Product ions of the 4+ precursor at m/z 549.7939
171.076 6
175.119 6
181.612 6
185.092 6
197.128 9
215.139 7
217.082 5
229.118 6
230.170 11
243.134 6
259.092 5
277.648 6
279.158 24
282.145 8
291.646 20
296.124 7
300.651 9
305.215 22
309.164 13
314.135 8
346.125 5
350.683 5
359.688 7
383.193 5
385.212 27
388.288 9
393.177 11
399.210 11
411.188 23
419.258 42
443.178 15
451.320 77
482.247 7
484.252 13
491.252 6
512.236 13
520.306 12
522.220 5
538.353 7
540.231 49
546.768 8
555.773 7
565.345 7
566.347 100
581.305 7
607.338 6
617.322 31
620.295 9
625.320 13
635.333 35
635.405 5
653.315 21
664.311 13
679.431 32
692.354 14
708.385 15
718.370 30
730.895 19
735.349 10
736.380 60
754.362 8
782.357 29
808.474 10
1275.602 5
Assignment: [TMTpro]-NESTPPSEELELDK[TMTpro]
Reliability: confident
Chemical formula: C82[13C]14H156N18[15N]4O35 | Explained intensity: 65% | Bond coverage: 8 of 13 | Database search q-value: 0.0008 | From protein: tRNA methyltransferase 10 homolog C (TRMT10C, Q7L0Y3) | Residues: 52-65 | Taxon: Homo sapiens
Fragment assignments: {"internal PS": 185.092, "internal EL-CO": 215.139, "internal ES": 217.082, "internal LD": 229.118, "internal EL": 243.134, "internal EE": 259.092, "internal PPS": 282.145, "internal PSE-H2O": 296.124, "intact tag": 305.215, "internal PSE": 314.135, "internal SEE": 346.125, "internal STPP": 383.193, "internal PPSE": 411.188, "b(1)": 419.258, "internal PSEE": 443.178, "y(1)": 451.320, "a(2)": 520.306, "internal PPSEE": 540.231, "y(2)": 566.347, "a(3)": 607.338, "b(3)-H2O": 617.322, "b(3)": 635.333, "internal PPSEEL": 653.315, "y(3)": 679.431, "a(4)": 708.385, "b(4)-H2O": 718.370, "y(10)^2+": 730.895, "b(4)": 736.380, "y(4)": 808.474, "b(9)": 1275.602}

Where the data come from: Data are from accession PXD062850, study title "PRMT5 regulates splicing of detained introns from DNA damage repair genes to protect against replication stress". Source species: Homo sapiens. Recorded for this sample: material: Merkel cell carcinoma cells. Proteolysis: trypsin. The peptide ions were fragmented by HCD; the mass spectrometer was Orbitrap Eclipse.